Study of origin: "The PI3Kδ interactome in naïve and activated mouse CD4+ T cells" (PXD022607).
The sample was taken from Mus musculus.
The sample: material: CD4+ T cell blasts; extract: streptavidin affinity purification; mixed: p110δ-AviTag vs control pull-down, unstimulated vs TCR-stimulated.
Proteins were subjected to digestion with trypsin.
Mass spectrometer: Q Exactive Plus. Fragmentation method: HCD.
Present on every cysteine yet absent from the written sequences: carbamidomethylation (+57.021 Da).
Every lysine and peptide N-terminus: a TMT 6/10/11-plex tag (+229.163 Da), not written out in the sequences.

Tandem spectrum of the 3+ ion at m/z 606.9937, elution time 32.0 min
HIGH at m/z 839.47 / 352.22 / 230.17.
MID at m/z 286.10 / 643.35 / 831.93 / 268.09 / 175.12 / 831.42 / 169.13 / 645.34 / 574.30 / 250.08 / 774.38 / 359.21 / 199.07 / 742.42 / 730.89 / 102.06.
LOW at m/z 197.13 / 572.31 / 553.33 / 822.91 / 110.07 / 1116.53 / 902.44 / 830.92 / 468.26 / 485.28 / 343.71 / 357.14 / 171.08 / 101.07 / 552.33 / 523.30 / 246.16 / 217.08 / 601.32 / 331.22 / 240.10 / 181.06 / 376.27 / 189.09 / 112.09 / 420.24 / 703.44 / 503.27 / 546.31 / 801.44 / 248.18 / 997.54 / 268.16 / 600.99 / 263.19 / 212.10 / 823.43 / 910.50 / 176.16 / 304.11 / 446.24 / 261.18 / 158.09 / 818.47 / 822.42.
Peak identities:
immonium Q: 101.07
immonium E: 102.06
immonium R-NH3: 112.09
y1-NH3: 158.09
y1: 175.12
cleaved tag: 230.17
a1: 331.22
y4-NH3^2: 343.71
y4^2: 352.22
b1: 359.21
b2: 446.24
b3: 503.27
y7^2: 523.30
a4: 546.31
b4: 574.30
p-H2O^3: 600.99
p-NH3^3: 601.32
b5: 645.34
y4: 703.44
y12^2: 730.89
b6: 774.38
y5-NH3: 801.44
y5: 818.47
b7: 902.44
b9: 1116.53
Suggested sequence: ESGAAEQVDNKGR (secure)
Theoretical neutral mass: 1817.9637 Da | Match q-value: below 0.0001 | From protein: Rabankyrin-5 (Ankfy1, Q810B6) | Protein's organism: Mus musculus | Measured neutral mass: 1817.959 Da